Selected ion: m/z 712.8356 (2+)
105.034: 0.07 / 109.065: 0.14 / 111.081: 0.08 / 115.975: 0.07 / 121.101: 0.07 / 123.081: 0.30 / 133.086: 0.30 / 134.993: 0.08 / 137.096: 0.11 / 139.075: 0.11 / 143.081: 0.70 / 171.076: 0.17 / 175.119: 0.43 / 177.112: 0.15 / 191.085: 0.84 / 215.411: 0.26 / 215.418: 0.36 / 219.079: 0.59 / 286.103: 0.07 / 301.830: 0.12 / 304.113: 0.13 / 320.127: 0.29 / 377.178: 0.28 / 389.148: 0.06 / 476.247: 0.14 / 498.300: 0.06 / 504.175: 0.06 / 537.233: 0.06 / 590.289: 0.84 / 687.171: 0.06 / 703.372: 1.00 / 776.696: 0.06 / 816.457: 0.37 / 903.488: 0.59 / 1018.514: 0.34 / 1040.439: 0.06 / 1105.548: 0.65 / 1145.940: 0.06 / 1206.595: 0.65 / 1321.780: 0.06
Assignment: SMTSDSLINVSDR
Conf.: 0.99
Next best: none close
Mass error: -3.3 ppm
Bonds covered: 10 of 12
Protein match: Slr0650 protein (slr0650, Q55730)
Observed mass: 1423.657 Da
Annotated peaks: 175.119 -> y1; 191.085 -> a2; 219.079 -> b2; 286.103 -> int TSD-H2O; 304.113 -> int TSD; 320.127 -> b3; 377.178 -> y3; 389.148 -> b4-H2O; 476.247 -> y4; 504.175 -> b5-H2O; 590.289 -> y5; 703.372 -> y6; 816.457 -> y7; 903.488 -> y8; 1018.514 -> y9; 1105.548 -> y10; 1206.595 -> y11

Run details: Sample source (organism): Synechocystis sp. PCC 6803. The study combined ribosome profiling and deep proteomics to identify nested genes in the cyanobacterium Synechocystis sp. PCC 6803. FLAG-tagged proteins, including nested-gene products and their host-gene products, with sfGFP-FLAG as control, were expressed from a rhamnose-inducible plasmid and subjected to anti-FLAG co-immunoprecipitation in triplicate. The sample: strain: PCC 6803 wild type; material: cells; genotype: wild type carrying rhamnose-inducible FLAG-tagged protein plasmid; medium: CD medium, high-density cultivation; time: 24 h after rhamnose induction; extract: anti-FLAG co-immunoprecipitation eluate. The protein sample was treated with trypsin for digestion. What were the spectra measured on? Q Exactive HF. Processing: isotope clusters collapsed and converted to charge 1; other peaks left as measured.